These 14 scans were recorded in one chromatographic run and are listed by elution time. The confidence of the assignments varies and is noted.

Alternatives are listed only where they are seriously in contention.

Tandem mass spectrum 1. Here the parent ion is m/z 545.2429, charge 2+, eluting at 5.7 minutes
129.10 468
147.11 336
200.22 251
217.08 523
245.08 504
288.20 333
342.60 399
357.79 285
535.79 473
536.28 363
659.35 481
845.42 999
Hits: {"DEGENQEIR": "medium, 80%"}
Assignments:
288.20  y2
659.35  y5
845.42  y7
245.08  b2
217.08  a2

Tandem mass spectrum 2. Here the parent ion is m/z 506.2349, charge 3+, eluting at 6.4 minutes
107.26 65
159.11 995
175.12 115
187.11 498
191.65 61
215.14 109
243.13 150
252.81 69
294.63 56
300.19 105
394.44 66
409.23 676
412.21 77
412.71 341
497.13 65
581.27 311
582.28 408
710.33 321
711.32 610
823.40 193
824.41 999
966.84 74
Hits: unidentified

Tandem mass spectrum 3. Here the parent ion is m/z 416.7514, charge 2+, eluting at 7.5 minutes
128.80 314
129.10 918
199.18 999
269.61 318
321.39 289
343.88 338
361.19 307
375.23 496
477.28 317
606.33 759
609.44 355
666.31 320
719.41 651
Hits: {"LLEMAKK": "fairly high, 90%"}
Assignments:
477.28  y4
606.33  y5
719.41  y6
129.10  y1-H2O
199.18  a2

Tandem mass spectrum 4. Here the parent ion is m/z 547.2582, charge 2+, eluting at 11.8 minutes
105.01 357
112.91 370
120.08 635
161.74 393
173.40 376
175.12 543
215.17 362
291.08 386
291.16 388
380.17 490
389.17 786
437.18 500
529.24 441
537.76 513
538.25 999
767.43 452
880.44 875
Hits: no confident match

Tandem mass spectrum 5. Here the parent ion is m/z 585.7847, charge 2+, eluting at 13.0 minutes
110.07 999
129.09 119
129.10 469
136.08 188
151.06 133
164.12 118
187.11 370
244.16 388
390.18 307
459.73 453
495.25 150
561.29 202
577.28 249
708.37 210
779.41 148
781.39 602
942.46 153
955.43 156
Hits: no confident match

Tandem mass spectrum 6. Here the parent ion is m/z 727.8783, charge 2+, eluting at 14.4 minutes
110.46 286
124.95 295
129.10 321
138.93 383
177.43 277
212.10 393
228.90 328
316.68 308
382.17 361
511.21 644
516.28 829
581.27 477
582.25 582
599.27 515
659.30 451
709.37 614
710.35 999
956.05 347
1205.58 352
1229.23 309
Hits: no confident match

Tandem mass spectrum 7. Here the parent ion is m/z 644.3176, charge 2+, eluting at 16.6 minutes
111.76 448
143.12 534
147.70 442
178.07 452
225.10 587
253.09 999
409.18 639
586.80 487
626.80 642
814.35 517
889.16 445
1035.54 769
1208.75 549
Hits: {"DHGVQFEINTK": "medium, 70%"}
Assignments:
1035.54  y9
586.80  y10 2+
253.09  b2
409.18  b4
225.10  a2

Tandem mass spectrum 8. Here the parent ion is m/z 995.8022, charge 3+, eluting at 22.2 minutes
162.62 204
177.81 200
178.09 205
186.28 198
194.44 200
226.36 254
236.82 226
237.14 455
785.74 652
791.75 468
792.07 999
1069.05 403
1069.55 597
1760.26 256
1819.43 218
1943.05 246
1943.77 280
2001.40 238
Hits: unassigned

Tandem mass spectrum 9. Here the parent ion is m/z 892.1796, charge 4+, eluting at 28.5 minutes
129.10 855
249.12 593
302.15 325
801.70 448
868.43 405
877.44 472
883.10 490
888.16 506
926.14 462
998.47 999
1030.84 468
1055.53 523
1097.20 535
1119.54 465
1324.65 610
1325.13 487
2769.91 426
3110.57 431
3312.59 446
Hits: no peptide assigned

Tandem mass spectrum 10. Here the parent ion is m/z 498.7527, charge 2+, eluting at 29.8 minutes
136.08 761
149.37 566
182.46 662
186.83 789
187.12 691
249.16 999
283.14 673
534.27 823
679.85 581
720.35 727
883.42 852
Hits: {"IYWIMDR": "fairly high, 90%"}
Assignments:
534.27  y4
720.35  y5
883.42  y6
249.16  a2
136.08  Imm-Y

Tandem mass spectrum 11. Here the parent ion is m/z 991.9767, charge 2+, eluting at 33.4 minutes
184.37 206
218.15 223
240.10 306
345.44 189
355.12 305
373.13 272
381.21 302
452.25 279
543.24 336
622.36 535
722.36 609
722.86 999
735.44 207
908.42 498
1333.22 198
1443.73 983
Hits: none found

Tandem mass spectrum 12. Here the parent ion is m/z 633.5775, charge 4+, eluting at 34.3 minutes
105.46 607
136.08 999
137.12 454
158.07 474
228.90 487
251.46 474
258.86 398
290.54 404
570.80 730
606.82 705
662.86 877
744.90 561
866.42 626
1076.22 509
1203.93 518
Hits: {"IYRPRPDQNAIYEDIYTLYK": "low, 60%"}
Assignments:
570.80  b9 2+
662.86  b11 2+
866.42  b14 2+
136.08  Imm-Y

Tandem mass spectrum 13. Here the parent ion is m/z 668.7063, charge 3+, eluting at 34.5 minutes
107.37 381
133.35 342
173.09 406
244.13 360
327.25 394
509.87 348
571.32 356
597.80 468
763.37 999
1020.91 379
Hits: {"TAAAAYEQIDNILLIKEK": "very low, 25%"}
Assignments:
173.09  b2
244.13  b3

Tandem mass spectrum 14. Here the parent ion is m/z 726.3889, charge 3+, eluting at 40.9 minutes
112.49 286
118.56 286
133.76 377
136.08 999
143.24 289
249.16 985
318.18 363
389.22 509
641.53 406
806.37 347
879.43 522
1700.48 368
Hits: {"YLNPEDKVLIIDDFLANGK": "low, 60%"}
Assignments:
318.18  y3
389.22  y4
879.43  y8
249.16  a2
136.08  Imm-Y

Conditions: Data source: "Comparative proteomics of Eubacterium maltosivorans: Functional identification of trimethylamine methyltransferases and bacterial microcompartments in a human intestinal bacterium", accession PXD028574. Sample from Eubacterium maltosivorans. Sample details: material: cells; medium: basal medium with 2.5 g/L peptone and 2.5 g/L yeast extract; time: late exponential phase. Cleavage enzyme: trypsin. Data were collected with HCD fragmentation on Orbitrap Exploris 480.